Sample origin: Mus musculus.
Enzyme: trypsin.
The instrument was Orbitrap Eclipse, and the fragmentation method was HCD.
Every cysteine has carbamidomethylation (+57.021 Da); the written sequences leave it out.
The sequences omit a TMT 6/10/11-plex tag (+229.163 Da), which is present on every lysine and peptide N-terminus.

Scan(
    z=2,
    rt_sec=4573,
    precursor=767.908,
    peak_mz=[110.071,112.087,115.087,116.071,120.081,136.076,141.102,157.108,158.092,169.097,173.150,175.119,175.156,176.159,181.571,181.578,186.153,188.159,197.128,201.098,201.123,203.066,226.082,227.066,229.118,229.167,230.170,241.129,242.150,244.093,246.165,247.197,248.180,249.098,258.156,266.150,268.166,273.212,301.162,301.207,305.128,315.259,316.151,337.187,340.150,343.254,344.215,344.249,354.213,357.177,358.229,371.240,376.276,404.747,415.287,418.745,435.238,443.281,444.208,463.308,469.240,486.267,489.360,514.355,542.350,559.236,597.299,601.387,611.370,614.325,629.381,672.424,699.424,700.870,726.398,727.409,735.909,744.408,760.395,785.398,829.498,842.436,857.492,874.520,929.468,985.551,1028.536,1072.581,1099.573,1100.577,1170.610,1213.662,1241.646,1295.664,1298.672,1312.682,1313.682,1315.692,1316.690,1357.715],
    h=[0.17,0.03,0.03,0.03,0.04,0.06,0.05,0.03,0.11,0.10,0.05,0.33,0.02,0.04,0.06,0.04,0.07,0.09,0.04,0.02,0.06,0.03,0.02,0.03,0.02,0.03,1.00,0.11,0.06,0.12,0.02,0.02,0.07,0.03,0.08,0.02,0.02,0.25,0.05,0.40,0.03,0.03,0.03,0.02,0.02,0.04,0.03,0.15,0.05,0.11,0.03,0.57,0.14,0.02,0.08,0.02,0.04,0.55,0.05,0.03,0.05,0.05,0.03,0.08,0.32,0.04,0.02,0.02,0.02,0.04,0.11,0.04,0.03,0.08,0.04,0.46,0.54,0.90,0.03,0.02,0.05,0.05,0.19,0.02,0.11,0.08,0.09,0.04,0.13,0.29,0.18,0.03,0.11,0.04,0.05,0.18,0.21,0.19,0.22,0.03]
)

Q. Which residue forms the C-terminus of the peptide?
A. R (arginine).

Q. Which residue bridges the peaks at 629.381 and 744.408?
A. The two peaks differ by 115.027; this matches aspartate (D), residue mass 115.027.

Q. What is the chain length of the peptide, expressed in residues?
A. Residue count: 12.

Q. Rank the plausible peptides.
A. AAAVSDIQDLM(ox)R
Est. probability: 0.99

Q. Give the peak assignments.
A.
m/z 112.087: immonium R-NH3
m/z 157.108: y1-H2O
m/z 158.092: y1-NH3
m/z 175.119: y1
m/z 230.170: whole tag
m/z 242.150: int AAV
m/z 258.156: y2-CH4SO
m/z 273.212: a1
m/z 301.207: b1
m/z 305.128: y2-NH3
m/z 316.151: int SDI
m/z 344.249: a2
m/z 357.177: int DIQ
m/z 371.240: y3-CH4SO
m/z 415.287: a3
m/z 435.238: y3
m/z 443.281: b3
m/z 444.208: int SDIQ
m/z 486.267: y4-CH4SO
m/z 514.355: a4
m/z 542.350: b4
m/z 601.387: a5
m/z 611.370: b5-H2O
m/z 614.325: y5-CH4SO
m/z 629.381: b5
m/z 726.398: b6-H2O
m/z 727.409: y6-CH4SO
m/z 735.909: precursor-CH4SO++
m/z 744.408: b6
m/z 829.498: a7
m/z 842.436: y7-CH4SO
m/z 857.492: b7
m/z 929.468: y8-CH4SO
m/z 985.551: b8
m/z 1028.536: y9-CH4SO
m/z 1072.581: a9
m/z 1099.573: y10-CH4SO
m/z 1100.577: b9
m/z 1170.610: y11-CH4SO
m/z 1213.662: b10

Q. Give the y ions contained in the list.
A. y1 and y3.